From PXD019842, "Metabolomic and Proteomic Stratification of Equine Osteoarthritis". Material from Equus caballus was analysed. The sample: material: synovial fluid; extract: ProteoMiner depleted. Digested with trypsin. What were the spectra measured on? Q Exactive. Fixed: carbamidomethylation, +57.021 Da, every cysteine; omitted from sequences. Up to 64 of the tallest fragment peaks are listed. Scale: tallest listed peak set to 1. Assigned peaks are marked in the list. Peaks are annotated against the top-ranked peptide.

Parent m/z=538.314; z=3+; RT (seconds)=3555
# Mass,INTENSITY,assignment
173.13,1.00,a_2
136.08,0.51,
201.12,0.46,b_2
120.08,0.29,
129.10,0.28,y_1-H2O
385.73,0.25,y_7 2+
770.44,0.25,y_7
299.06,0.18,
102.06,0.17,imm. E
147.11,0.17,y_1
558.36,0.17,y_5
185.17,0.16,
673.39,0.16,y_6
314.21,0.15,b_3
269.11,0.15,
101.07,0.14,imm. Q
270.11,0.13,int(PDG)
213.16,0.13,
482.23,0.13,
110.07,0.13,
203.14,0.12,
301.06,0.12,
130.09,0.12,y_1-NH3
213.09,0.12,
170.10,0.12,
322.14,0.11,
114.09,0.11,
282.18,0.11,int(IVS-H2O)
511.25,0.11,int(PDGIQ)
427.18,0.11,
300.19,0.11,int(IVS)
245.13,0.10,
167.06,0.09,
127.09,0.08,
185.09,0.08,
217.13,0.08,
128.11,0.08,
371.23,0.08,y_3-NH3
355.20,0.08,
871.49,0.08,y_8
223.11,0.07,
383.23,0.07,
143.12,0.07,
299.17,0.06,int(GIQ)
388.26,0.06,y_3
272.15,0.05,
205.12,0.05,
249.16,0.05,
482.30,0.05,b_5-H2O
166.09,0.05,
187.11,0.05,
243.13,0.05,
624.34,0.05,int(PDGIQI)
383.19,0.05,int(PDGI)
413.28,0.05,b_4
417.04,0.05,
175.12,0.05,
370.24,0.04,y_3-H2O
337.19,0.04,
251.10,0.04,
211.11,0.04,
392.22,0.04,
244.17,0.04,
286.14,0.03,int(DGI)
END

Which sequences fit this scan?
TVIVSIETPDGIQIK
Conf.: very strong, 99%

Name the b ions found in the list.
b2, b3 and b4.

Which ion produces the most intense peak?
Peak m/z 173.13 -> a_2: the first 2 residues (TV), charge 1+, minus CO.

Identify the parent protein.
Complement C3 (C3, A0A9L0RG95), residues 235 to 249.